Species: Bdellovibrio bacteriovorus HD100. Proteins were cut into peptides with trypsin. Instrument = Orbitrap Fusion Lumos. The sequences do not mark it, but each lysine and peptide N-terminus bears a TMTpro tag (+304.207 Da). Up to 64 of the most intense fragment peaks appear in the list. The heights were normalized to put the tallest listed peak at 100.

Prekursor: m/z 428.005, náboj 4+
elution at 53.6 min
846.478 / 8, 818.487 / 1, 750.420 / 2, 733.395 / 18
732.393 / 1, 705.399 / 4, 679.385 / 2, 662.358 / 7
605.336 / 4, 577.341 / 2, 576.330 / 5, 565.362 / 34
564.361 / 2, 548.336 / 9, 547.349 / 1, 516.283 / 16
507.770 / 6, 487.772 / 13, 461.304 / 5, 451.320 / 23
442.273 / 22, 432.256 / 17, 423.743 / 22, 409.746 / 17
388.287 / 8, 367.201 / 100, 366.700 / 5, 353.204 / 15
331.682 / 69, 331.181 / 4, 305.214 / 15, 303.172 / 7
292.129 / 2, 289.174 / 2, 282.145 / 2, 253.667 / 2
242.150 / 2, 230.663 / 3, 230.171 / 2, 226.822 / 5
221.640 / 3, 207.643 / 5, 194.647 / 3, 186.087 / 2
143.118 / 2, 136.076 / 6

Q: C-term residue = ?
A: It is lysine (K).

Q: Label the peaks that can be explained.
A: 136.076 immonium Y, 186.087 internal QG, 221.640 b1++, 242.150 internal LQ, 292.129 internal YGA, 303.172 b2++, 305.214 cleaved tag, 331.682 b3++, 367.201 b4++, 423.743 b5++, 442.273 b1, 451.320 y1, 487.772 b6++, 507.770 b7-NH3++, 516.283 b7++, 547.349 y2-H2O, 548.336 y2-NH3, 565.362 y2, 577.341 a2, 605.336 b2, 662.358 b3, 705.399 a4, 733.395 b4, 818.487 a5, 846.478 b5

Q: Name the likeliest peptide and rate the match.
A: HYGALQGLNK (99%)

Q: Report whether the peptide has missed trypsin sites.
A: Missed sites: 0.

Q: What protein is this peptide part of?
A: 2,3-bisphosphoglycerate-dependent phosphoglycerate mutase (gpmA, Q6MJP3), residues 89 to 98.

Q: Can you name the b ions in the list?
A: b1, b2, b3, b4, b5, b6 and b7.